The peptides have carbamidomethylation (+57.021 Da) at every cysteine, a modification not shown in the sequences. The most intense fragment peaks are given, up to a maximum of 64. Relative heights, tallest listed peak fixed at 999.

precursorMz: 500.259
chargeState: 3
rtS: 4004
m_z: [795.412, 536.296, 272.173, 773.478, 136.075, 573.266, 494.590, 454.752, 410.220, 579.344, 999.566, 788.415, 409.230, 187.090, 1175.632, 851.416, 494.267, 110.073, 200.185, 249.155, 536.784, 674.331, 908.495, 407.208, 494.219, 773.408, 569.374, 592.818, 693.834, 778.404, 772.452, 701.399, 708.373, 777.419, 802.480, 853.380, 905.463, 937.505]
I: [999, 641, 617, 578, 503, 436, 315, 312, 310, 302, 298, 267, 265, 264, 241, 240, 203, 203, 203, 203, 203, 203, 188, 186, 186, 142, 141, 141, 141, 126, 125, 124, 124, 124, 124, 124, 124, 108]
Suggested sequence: QADLYISEGLHPR 99%
Measured neutral mass: 1497.755 Da; Residues whose order the peaks leave open: Q1-D3, L4-Y5, G9-L10, P12-R13
Annotation:
| m/z | ion |
|---|---|
| 110.073 | immonium H |
| 136.075 | immonium Y |
| 272.173 | y2 |
| 409.230 | y3 |
| 454.752 | y8^2 |
| 494.590 | precursor-NH3^3 |
| 573.266 | b5-H2O |
| 579.344 | y5 |
| 592.818 | y10^2 |
| 708.373 | y6 |
| 795.412 | y7 |
| 908.495 | y8 |

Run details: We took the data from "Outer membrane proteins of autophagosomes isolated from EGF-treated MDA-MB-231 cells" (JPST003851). This one is from Homo sapiens. Experimental condition: strain: MDA-MB-231; material: isolated autophagosomes. The proteins had been digested by trypsin. Spectra from LTQ Orbitrap Velos.